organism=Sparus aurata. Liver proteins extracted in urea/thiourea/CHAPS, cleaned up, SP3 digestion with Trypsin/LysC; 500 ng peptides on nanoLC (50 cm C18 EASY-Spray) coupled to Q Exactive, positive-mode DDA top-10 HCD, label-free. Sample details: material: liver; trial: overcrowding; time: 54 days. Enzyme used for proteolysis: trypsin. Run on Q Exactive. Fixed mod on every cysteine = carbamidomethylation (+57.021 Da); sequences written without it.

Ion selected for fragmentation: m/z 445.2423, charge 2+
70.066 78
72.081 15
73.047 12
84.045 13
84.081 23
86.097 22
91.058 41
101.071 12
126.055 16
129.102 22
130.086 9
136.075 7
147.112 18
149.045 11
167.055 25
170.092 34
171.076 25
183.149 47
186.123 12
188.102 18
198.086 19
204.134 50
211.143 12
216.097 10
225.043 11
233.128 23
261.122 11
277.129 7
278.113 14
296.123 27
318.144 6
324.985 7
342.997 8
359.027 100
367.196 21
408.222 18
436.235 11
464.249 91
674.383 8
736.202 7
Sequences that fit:
#1 QSPIPYGK (99%)
Mods: none
Elemental formula: C41H64N10O12
Calculated monoisotopic mass: 888.4705 Da
Share of listed intensity explained: 64%
Bonds covered: 5 of 7
Protein: Kynurenine 3-monooxygenase (KMO, A0A671TTI4)
Organism: Sparus aurata
Order not fixed by the main ion series: Q1-S2, P3-I4
Identified fragments:
70.066 78 immonium P
72.081 15 ?
73.047 12 ?
84.045 13 immonium Q-NH3
84.081 23 immonium K-NH3
86.097 22 immonium L/I
91.058 41 ?
101.071 12 a1
126.055 16 ?
129.102 22 y1-H2O
130.086 9 y1-NH3
136.075 7 immonium Y
147.112 18 y1
149.045 11 ?
167.055 25 ?
170.092 34 ?
171.076 25 ?
183.149 47 PI-CO internal
186.123 12 y2-H2O
188.102 18 a2
198.086 19 b2-H2O
204.134 50 y2
211.143 12 PI internal
216.097 10 b2
225.043 11 ?
233.128 23 PY-CO internal
261.122 11 PY internal
277.129 7 ?
278.113 14 ?
296.123 27 b3-NH3
318.144 6 PYG internal
324.985 7 ?
342.997 8 ?
359.027 100 ?
367.196 21 y3
408.222 18 b4-H2O
436.235 11 p-H2O 2+
464.249 91 y4
674.383 8 y6
736.202 7 ?